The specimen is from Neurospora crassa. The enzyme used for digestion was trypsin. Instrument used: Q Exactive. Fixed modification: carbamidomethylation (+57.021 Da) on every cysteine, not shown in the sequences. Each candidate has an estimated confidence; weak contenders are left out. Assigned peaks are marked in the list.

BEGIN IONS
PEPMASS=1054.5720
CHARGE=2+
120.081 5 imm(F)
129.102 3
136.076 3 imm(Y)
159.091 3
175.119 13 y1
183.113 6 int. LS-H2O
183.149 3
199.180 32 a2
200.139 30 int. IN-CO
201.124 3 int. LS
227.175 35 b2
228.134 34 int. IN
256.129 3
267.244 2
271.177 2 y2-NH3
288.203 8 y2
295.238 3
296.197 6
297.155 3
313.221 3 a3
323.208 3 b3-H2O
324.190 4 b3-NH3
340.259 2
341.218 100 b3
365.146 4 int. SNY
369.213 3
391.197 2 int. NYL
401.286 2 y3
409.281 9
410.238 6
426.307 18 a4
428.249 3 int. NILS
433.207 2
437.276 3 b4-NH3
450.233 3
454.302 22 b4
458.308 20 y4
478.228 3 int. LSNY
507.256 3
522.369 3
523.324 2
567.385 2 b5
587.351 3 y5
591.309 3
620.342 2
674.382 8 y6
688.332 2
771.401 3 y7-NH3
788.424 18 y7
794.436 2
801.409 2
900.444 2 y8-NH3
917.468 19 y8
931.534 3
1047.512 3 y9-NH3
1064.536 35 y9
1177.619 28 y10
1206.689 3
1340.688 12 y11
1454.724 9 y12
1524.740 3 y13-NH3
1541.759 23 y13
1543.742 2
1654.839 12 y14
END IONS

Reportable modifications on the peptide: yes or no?
No modification to report.

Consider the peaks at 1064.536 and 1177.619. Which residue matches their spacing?
The residue matching the gap of 113.083 is leucine or isoleucine (L/I), residue mass 113.084.

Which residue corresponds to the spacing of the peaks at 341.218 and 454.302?
The distance between the peaks is 113.084, which fits the residue mass of leucine or isoleucine (L/I), 113.084.

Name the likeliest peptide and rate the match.
LINILSNYLFENSEGIIR (prob. 0.99)